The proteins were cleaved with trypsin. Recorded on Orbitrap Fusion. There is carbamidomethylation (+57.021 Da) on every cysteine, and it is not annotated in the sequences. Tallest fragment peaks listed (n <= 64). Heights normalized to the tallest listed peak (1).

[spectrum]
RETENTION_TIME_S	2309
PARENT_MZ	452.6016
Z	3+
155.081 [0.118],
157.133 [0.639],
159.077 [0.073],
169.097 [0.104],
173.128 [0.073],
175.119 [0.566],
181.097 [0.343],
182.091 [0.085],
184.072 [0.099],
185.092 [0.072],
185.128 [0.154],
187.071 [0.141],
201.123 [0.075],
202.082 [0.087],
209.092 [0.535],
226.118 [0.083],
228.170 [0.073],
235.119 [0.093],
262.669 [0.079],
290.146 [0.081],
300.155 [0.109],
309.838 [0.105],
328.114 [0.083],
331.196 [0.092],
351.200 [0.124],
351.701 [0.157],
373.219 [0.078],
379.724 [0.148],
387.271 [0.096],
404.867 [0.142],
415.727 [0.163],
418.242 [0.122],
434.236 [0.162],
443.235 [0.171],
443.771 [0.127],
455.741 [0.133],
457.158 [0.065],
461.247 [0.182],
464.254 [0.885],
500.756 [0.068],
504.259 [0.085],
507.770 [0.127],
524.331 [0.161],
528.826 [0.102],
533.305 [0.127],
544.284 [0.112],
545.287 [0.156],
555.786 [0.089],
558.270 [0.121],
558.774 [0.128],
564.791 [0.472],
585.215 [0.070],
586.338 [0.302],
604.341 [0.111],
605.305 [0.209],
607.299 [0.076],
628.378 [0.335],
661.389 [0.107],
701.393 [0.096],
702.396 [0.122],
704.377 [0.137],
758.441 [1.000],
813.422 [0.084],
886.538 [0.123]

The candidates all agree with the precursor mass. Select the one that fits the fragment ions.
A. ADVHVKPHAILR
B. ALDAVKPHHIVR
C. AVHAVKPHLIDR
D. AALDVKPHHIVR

B. Series b and y, matched ions: 2 for A, 14 for B, 2 for C and 10 for D.

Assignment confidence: firm
Peak annotations: {"a2": 157.13, "y1": 175.12, "b2": 185.13, "y4²⁺": 262.67, "b3": 300.16, "y5²⁺": 331.20, "y6²⁺": 379.72, "y3": 387.27, "y7²⁺": 443.77, "y4": 524.33, "y9²⁺": 528.83, "y10²⁺": 586.34, "y5": 661.39, "y6": 758.44, "y7": 886.54}